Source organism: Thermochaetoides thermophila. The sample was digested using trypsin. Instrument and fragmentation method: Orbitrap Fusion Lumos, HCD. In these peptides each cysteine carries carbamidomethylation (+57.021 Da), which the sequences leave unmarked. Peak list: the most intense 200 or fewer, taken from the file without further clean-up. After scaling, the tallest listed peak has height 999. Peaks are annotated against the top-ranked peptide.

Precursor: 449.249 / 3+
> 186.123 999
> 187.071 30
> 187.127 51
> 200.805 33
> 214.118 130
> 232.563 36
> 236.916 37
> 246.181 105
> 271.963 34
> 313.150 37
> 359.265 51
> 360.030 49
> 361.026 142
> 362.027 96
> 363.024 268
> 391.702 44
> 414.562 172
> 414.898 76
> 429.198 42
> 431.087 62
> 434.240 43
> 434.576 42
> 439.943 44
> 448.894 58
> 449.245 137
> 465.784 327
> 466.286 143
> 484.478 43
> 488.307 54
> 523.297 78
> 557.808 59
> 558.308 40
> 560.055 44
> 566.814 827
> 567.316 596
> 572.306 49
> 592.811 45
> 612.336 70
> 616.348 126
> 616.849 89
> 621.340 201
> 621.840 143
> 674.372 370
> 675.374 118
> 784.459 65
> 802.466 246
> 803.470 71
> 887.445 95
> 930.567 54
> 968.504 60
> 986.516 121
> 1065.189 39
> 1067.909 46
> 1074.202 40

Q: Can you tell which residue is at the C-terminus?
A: Lysine (K)

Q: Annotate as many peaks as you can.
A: 186.12 a2, 187.07 GE internal, 187.13 a2 13C, 214.12 b2, 246.18 y2, 359.27 y3, 429.20 GEEL internal, 449.25 p+++, 465.78 y8++, 466.29 y8++ 13C, 488.31 y4, 523.30 y9++, 557.81 y10-H2O++, 558.31 y10-H2O++ 13C, 566.81 y10++, 567.32 y10++ 13C, 616.35 y11++, 616.85 y11++ 13C, 674.37 y6, 675.37 y6 13C, 784.46 y7-H2O, 802.47 y7, 803.47 y7 13C, 930.57 y8

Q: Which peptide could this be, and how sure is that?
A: NVSDKKGEELVK - 99%